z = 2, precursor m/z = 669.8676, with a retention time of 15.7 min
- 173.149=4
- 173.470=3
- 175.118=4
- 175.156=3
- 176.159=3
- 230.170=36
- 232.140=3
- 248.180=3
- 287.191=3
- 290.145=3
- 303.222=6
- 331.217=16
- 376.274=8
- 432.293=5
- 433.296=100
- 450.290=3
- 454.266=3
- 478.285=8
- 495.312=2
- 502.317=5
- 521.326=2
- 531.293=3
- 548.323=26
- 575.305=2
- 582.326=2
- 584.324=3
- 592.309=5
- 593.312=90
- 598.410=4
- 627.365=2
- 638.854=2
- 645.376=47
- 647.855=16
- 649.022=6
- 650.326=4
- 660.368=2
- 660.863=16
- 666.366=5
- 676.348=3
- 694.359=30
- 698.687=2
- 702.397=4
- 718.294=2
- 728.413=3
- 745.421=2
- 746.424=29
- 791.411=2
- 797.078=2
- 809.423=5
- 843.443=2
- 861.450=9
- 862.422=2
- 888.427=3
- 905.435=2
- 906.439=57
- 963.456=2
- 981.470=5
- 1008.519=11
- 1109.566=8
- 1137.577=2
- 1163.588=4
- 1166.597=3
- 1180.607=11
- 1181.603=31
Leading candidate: (+229.16)-TFDTPN(+0.98)GK(+229.16), high
Mods: a TMT 6/10/11-plex tag on the N-terminus, deamidation on N6 and a TMT 6/10/11-plex tag on K8; Chemical formula: C54[13C]8H97N11[15N]2O19; Intensity explained: 74%; Bonds covered: 7 of 7; From protein: homoisocitrate dehydrogenase (CTHT_0055150, G0SBX6); Protein's organism: Chaetomium thermophilum; Precursor neutral mass: 1337.721 Da; Order not shown by the fragments: none
Peak identities: {"cleaved tag": 230.170, "a1": 303.222, "b1": 331.217, "y1": 376.274, "y2": 433.296, "a2": 450.290, "b2": 478.285, "y3-17": 531.293, "y3": 548.323, "b3-18": 575.305, "b3": 593.312, "y4-18": 627.365, "y4": 645.376, "parent-18^2": 660.863, "a4": 666.366, "b4-18": 676.348, "b4": 694.359, "y5-18": 728.413, "y5": 746.424, "b5": 791.411, "y6-18": 843.443, "y6": 861.450, "b6-18": 888.427, "b6": 906.439, "b7": 963.456, "y7": 1008.519}

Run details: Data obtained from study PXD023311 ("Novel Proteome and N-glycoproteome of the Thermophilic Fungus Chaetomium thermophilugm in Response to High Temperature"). Sample origin: Thermochaetoides thermophila. Experimental condition: strain: CGMCC 3.17990; material: mycelium; medium: CCM medium; time: 3 days growth; temperature: 30, 50 and 55 °C mixed in one TMT set; fraction: 11. For digestion, trypsin was used. The peptide ions were fragmented by HCD; the mass spectrometer was Q Exactive Plus.